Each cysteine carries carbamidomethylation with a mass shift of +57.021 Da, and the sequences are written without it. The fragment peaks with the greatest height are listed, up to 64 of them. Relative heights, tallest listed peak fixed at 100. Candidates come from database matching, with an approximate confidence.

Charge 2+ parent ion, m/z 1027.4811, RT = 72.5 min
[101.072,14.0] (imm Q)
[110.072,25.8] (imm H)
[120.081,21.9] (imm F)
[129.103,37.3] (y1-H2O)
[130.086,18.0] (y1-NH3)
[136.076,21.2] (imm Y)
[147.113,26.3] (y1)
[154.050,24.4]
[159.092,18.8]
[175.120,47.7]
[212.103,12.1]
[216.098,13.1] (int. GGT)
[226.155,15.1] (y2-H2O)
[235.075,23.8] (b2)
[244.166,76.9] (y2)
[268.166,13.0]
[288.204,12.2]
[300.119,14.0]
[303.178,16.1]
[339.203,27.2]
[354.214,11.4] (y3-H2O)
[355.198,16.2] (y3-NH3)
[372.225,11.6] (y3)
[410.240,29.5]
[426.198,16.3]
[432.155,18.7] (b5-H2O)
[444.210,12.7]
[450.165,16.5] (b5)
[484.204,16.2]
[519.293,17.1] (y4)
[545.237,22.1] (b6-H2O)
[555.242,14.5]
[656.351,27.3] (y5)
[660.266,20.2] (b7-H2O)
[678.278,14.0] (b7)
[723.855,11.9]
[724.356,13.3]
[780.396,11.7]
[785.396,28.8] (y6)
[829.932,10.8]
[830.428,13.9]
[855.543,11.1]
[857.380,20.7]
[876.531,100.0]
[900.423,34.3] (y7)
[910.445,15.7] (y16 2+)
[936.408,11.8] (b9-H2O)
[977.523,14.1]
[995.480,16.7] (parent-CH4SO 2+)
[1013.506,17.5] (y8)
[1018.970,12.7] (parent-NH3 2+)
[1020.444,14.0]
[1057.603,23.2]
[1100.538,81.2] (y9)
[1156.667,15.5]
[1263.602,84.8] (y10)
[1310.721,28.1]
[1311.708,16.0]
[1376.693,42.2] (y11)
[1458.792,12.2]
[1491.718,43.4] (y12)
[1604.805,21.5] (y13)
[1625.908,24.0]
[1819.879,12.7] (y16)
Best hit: SM(+15.99)GGTLDLYSIDEHFQPK
Conf.: secure, 99%
Close rivals: none
Mods: oxidation on M2; Chemical formula: C90H136N22O31S; Calculated monoisotopic mass: 2052.9463 Da; Precursor mass error: +0.7 ppm; Intensity explained: 59%; Cleavages seen: 14 of 17; Protein's organism: Homo sapiens; Residues the ladder does not order: S1-M2, G3-T5

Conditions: Sample origin: Homo sapiens. Conditions of this sample: material: bladder tissue; method: LC-MS/MS, Q Exactive HF. The enzyme used for digestion was trypsin. Fragmentation was carried out by HCD.